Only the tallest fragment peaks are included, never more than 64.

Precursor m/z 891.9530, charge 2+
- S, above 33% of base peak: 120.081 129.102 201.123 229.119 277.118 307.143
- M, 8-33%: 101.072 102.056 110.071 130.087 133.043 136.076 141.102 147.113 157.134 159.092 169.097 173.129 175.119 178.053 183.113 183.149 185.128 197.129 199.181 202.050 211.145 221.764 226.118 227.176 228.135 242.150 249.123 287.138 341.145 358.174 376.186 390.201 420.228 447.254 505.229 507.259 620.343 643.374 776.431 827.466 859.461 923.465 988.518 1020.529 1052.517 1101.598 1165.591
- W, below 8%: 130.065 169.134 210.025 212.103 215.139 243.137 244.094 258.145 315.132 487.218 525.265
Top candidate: EVFELLEM[+15.9949]GVLSLC[+57.0215]K
Posterior probability: 99%
Other contenders: none close
Mods: oxidation on M8 and carbamidomethylation on C14
Chemical formula: C79H131N17O25S2
Precursor error: -1.6 ppm
Share of listed intensity explained: 58%
Bond coverage: 12 of 14
Protein match: Protein CMSS1 (CMSS1, Q9BQ75)
Order not fixed by the main ion series: E1-V2, G9-V10
Peaks accounted for: a1 = 102.056, imm F = 120.081, y1-H2O = 129.102, y1-NH3 = 130.087, imm C(cam) = 133.043, y1 = 147.113, LL-CO internal = 199.181, a2 = 201.123, LL internal = 227.176, b2 = 229.119, FE-CO internal = 249.123, FE internal = 277.118, y2 = 307.143, b3-H2O = 358.174, b3 = 376.186, FEL internal = 390.201, y3 = 420.228, b4-H2O = 487.218, b4 = 505.229, y4 = 507.259, y5 = 620.343, y7 = 776.431, y8 = 923.465, y9-CH4SO = 988.518, y9 = 1052.517, y10-CH4SO = 1101.598, y10 = 1165.591

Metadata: Material from Homo sapiens was analysed. The sample: material: colon tissue; method: LC-MS/MS, Q Exactive HF. For digestion, trypsin was used. The data were collected using HCD fragmentation.